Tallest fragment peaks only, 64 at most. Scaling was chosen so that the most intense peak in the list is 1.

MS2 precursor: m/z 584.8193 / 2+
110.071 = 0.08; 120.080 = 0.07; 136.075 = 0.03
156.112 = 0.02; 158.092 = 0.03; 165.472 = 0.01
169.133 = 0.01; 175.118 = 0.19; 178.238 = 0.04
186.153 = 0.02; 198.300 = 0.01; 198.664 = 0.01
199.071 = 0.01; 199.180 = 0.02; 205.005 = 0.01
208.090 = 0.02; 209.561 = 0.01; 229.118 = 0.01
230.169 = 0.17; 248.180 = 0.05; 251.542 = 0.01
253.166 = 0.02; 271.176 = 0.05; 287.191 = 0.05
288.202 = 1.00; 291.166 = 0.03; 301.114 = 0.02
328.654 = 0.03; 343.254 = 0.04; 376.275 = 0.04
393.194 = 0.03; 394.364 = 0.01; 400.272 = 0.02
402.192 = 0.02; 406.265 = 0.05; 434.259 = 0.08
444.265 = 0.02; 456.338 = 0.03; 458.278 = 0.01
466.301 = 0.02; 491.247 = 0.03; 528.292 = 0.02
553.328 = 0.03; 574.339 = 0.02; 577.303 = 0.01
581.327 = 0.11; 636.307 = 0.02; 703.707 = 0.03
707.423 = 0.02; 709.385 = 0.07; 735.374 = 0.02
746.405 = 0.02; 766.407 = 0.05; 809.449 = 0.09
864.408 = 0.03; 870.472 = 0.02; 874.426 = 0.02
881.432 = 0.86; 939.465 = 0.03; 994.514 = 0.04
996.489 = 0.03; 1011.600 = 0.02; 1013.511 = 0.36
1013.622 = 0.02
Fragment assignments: 175.118 (y1 +R) | 288.202 (y2 +I) | 735.374 (y6) | 287.191 (b1 +[+229.1629]-G) | 434.259 (b2 +F) | 581.327 (b3 +F) | 709.385 (b4 +Q) | 766.407 (b5 +G) | 881.432 (b6 +D) | 994.514 (b7 +I) | 158.092 (y1-NH3) | 271.176 (y2-NH3) | 864.408 (b6-NH3) | 406.265 (a2) | 553.328 (a3) | 229.118 (int. DI) | 301.114 (int. QGD) | 120.080 (F immonium) | 230.169 (intact tag)
Interpretation: [+229.1629]-GFFQGDIR
Posterior probability: 99%
Modifications: a TMT 6/10/11-plex tag on the N-terminus
Formula: C51[13C]4H82N13[15N]O14
Theoretical neutral mass: 1167.6239 Da
Precursor error: +0.1 ppm
Matched intensity: 67%
Backbone bonds with an ion: 7 of 7
Neutral mass: 1167.624 Da
Specificity: one end was not made by the enzyme
Order taken from the database: none

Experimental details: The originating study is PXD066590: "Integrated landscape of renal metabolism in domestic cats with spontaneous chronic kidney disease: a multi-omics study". Biological source: Felis catus. Sample details: material: kidney cortex. The digest was prepared with trypsin. Instrument of acquisition: Orbitrap Fusion Lumos.